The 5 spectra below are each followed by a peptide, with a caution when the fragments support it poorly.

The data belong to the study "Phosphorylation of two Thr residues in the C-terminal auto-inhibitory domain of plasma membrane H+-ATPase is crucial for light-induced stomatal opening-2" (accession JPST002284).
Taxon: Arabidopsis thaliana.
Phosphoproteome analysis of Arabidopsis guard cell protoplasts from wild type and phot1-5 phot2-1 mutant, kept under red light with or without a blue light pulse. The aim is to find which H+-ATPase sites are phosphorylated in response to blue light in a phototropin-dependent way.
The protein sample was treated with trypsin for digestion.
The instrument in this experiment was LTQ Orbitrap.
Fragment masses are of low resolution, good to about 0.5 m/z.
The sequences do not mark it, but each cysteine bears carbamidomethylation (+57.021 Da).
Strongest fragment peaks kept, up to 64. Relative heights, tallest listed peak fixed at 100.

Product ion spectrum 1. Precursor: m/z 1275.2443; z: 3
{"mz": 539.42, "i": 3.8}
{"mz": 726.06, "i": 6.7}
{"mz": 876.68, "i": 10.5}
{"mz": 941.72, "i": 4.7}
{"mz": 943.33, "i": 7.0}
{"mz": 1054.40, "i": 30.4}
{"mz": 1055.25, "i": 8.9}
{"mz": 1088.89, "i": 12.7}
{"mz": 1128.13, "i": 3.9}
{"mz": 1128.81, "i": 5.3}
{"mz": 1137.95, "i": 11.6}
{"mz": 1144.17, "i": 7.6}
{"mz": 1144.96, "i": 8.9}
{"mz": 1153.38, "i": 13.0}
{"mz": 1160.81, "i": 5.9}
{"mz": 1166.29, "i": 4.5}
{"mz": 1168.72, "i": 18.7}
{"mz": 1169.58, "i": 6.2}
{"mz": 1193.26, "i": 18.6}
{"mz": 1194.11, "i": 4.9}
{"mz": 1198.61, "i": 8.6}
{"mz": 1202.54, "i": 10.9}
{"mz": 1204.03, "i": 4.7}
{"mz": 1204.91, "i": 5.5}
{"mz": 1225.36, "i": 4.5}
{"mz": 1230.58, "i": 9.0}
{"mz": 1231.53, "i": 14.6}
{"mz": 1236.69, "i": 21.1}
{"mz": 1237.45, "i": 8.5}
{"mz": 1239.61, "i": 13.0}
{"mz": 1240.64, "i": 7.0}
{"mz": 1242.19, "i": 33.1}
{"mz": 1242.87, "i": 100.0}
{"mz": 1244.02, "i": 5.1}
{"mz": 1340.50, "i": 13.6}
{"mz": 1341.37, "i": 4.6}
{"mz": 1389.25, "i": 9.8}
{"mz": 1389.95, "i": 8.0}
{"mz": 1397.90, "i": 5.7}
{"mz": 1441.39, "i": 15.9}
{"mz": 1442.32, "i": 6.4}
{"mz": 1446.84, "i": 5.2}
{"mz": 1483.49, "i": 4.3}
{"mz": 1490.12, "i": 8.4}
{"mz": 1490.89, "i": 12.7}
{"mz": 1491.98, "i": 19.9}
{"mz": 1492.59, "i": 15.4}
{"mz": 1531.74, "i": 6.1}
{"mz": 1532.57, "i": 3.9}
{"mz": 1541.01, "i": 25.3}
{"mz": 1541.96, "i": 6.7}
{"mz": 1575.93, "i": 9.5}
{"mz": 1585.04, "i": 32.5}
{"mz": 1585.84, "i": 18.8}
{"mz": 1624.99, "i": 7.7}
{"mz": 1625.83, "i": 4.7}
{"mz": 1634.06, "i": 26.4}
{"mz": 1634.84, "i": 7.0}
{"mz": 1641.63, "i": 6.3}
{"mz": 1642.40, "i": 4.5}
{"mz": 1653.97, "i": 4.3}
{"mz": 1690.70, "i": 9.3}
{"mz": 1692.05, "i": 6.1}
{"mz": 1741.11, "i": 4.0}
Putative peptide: DNLTLWTSDMQDES(ph)PEEIKEAAAPKPAEEQ(deam)KEI
Conf.: medium
Could also be: DNLTLWTSDMQ(deam)DES(ph)PEEIKEAAAPKPAEEQKEI, very low
Peaks accounted for, taking the likeliest candidate: 539.42 b5-H2O+; 941.72 y17++; 1054.40 y19++; 1137.95 y20++; 1202.54 y21++; 1242.87 p-H3PO4+++; 1340.50 y24-H3PO4++; 1389.95 y24++; 1490.89 y26++; 1531.74 b13-H2O+; 1532.57 b13-H2O+ iso1; 1585.04 y28-H3PO4++; 1634.06 y28++; 1641.63 y29-H3PO4++; 1653.97 b29++; 1690.70 y29++

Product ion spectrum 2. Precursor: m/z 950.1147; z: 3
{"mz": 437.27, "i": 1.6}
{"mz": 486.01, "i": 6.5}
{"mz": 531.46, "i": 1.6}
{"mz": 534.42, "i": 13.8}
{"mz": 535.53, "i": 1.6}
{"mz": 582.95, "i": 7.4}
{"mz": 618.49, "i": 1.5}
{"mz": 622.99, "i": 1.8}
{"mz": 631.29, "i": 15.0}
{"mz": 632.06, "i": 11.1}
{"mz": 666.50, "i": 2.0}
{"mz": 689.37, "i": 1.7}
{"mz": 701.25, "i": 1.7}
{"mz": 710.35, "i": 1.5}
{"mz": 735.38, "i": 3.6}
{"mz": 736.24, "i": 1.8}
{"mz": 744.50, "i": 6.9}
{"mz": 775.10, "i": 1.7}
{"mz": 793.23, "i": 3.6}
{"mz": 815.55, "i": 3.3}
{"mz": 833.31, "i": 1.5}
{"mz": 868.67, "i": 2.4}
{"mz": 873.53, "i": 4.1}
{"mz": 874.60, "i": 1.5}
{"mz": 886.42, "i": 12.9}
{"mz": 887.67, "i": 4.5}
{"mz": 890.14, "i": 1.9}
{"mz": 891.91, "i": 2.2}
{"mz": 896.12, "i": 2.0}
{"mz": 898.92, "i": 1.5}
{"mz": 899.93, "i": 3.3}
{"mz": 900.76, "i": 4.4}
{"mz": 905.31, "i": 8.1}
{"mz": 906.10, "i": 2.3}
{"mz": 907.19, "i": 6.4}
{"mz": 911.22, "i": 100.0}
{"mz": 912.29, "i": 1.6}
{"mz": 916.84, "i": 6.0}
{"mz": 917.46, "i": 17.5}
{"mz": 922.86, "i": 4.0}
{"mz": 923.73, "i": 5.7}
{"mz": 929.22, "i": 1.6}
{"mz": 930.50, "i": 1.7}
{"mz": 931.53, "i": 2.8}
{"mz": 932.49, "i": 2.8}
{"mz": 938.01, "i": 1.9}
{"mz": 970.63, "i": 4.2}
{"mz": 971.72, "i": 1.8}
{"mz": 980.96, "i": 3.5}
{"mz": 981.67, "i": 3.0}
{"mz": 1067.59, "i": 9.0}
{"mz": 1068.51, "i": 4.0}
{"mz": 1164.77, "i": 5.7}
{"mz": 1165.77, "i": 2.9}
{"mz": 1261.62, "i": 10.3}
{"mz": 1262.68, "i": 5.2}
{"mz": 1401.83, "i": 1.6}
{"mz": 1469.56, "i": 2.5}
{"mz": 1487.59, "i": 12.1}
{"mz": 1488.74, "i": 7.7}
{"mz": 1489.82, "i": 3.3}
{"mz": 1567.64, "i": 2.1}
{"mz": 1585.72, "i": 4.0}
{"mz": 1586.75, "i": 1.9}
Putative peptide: KRAEATSAAPSSSSSS(ph)PPPPPSASGPTTR selected as M+2
Conf.: low
Could also be: KRAEATSAAPSSSS(ph)SSPPPPPSASGPTTR selected as M+2, very low; KRAEATSAAPSSSSS(ph)SPPPPPSASGPTTR selected as M+2, very low; KRAEATSAAPSS(ph)SSSSPPPPPSASGPTTR selected as M+2, very low
Peaks accounted for, taking the likeliest candidate: 486.01 y10++; 534.42 y11++; 582.95 y12++; 631.29 y13++; 815.55 b8+; 868.67 b9-H2O+; 873.53 y9+; 874.60 y9+ iso1; 886.42 b9+; 970.63 y10+; 971.72 y10+ iso1; 980.96 y20++; 1067.59 y11+; 1068.51 y11+ iso1; 1164.77 y12+; 1165.77 y12+ iso1; 1261.62 y13+; 1262.68 y13+ iso1; 1487.59 b16-H3PO4+; 1488.74 b16-H3PO4+ iso1; 1585.72 b16+; 1586.75 b16+ iso1

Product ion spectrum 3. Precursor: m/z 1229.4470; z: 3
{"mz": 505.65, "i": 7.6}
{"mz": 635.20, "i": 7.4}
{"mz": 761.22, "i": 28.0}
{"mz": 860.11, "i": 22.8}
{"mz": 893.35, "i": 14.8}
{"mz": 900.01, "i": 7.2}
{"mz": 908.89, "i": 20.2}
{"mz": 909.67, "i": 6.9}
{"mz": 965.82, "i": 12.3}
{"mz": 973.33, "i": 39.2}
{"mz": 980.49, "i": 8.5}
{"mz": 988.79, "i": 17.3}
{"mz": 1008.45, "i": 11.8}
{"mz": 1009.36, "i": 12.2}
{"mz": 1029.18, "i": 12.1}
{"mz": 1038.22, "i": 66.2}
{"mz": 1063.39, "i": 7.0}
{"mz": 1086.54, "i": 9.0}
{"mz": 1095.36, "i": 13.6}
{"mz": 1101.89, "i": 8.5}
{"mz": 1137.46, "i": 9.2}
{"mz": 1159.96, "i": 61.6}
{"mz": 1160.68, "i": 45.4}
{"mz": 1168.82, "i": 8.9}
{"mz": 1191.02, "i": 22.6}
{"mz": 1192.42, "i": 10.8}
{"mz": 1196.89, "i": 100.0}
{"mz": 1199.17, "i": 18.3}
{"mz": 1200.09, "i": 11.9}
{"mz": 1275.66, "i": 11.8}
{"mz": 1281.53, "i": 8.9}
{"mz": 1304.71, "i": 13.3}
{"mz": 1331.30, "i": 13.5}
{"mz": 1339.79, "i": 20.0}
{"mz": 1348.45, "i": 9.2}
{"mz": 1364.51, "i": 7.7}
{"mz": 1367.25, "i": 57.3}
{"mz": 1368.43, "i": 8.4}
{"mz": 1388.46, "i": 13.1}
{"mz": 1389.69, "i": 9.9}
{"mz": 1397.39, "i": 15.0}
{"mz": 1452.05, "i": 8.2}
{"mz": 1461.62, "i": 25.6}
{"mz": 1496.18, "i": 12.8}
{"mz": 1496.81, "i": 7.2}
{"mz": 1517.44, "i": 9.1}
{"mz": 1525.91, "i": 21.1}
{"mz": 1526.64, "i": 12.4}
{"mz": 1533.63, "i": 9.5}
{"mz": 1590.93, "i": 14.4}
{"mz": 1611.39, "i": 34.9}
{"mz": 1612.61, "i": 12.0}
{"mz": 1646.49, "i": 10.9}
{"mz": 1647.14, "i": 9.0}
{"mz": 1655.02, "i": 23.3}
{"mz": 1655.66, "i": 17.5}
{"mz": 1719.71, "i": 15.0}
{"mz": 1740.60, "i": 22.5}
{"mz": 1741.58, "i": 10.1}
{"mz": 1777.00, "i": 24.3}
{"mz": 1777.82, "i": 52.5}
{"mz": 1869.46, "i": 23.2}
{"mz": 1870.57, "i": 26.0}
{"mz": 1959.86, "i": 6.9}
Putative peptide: QCDTFIQWLKEAS(ph)EEEDEDDEDEEEEEDN(deam)
Conf.: medium
Could also be: QCDTFIQWLKEAS(ph)EEEDEDDEDEEEEEDN selected as M+1, very low
Species: Arabidopsis thaliana
Peaks accounted for, taking the likeliest candidate: 635.20 b5-NH3+; 761.22 b12++; 860.11 b14-H3PO4++; 893.35 b7+; 900.01 b14-H2O++; 908.89 b14++; 973.33 b15++; 988.79 b16-H3PO4++; 1009.36 y8+; 1029.18 b16-H2O++; 1038.22 b16++; 1086.54 b17-H2O++; 1095.36 b17++; 1159.96 b18++; 1168.82 b19-H3PO4++; 1192.42 b9+; 1196.89 p-H3PO4+++; 1199.17 y20-H3PO4++; 1304.71 y21++; 1339.79 b21++; 1348.45 y22-H3PO4++ or b22-H3PO4++; 1397.39 y22++ or b22++; 1461.62 y23++ or b23++; 1525.91 b24++; 1590.93 b25++; 1655.02 b26++; 1719.71 b27++; 1777.00 b28++

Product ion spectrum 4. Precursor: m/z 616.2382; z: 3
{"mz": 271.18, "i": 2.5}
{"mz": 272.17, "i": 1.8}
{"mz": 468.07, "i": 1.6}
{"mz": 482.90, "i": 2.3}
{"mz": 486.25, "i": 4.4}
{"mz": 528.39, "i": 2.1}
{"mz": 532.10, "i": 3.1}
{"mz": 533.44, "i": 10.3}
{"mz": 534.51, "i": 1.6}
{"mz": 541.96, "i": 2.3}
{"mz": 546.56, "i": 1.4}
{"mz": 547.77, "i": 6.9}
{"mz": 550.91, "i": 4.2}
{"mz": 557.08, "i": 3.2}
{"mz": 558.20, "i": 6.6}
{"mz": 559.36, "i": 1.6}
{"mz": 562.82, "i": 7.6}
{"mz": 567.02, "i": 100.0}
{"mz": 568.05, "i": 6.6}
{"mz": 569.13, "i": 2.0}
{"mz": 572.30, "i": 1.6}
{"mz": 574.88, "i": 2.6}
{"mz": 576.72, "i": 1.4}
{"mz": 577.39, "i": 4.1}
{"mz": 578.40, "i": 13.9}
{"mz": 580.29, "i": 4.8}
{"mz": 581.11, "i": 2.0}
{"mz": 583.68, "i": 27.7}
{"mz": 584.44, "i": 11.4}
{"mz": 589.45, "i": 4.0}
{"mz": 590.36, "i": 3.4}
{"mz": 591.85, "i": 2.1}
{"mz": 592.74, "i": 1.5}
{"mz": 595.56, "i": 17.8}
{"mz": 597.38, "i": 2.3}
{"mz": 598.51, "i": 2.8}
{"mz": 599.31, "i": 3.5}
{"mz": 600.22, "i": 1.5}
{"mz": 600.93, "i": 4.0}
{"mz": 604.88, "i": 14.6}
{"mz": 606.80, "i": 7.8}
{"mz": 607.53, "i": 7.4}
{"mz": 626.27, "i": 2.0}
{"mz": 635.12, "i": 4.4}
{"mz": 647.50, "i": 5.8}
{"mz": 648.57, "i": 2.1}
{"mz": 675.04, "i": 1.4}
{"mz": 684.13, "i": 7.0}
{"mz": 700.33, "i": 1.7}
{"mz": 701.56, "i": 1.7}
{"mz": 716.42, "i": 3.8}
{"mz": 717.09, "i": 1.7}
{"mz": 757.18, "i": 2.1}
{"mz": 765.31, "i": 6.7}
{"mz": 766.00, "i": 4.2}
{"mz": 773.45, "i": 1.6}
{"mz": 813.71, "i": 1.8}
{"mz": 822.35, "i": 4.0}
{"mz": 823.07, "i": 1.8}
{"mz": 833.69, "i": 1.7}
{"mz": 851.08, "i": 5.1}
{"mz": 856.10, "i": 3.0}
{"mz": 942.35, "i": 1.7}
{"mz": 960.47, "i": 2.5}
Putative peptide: EGGGGYGGGEGGGYGGSGGGGGW selected as M+1
Conf.: low
Could also be: none
Peaks accounted for: 577.39 y7+; 578.40 b7+ or b14++

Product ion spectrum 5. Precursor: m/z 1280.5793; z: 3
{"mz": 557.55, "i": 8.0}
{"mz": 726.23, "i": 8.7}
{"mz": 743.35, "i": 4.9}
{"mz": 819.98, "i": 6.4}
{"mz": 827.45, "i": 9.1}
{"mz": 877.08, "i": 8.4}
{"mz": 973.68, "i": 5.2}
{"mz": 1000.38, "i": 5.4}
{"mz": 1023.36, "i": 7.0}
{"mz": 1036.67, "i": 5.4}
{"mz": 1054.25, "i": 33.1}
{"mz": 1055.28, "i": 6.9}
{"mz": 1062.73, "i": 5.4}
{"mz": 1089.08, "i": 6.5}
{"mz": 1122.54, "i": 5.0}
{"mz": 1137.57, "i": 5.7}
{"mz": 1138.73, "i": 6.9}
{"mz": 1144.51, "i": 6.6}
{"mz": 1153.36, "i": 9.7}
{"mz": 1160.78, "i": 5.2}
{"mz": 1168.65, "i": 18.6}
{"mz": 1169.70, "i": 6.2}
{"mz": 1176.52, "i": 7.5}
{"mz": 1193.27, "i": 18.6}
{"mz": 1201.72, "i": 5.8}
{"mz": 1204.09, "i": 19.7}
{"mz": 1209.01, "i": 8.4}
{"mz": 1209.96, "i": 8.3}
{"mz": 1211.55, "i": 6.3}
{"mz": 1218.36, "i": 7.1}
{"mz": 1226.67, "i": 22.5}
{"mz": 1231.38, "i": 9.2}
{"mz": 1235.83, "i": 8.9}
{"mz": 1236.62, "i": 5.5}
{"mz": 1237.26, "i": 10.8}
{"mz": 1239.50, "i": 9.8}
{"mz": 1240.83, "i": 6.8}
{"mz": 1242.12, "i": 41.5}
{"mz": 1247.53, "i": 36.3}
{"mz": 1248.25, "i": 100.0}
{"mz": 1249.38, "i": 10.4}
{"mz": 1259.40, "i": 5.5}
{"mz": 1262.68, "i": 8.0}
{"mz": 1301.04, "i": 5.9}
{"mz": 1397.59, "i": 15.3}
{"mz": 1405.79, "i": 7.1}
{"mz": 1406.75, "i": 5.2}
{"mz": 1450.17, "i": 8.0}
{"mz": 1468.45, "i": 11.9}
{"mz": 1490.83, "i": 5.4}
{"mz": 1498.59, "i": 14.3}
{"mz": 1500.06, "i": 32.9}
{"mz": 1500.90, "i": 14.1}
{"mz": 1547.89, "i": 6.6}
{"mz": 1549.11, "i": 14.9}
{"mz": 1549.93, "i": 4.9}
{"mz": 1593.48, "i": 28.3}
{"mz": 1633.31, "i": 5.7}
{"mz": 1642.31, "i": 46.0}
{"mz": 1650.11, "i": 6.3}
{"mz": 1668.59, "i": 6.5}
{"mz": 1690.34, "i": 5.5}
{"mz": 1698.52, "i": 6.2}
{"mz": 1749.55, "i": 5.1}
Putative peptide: DNLTLWTSDM(ox)Q(deam)DES(ph)PEEIKEAAAPKPAEEQKEI
Conf.: medium
Could also be: DNLTLWTSDM(ox)QDES(ph)PEEIKEAAAPKPAEEQ(deam)KEI, very low; DNLTLWTSDM(ox)QDES(ph)PEEIKEAAAPKPAEEQKEI selected as M+1, very low
Peaks accounted for, taking the likeliest candidate: 726.23 b6-NH3+ or y20-H3PO4+++; 743.35 b6+; 819.98 y15++; 1054.25 y19++; 1137.57 y20++; 1153.36 y21-H3PO4++; 1168.65 y10+; 1169.70 y10+ iso1; 1204.09 y31+++ or b32-H3PO4+++; 1239.50 y11+; 1242.12 y32+++; 1248.25 p-H3PO4+++; 1259.40 y22++; 1301.04 b22++; 1397.59 y24++; 1498.59 y26++; 1500.06 y27-H3PO4++; 1549.11 y27++; 1593.48 y28-H3PO4++; 1642.31 y28++; 1698.52 y29++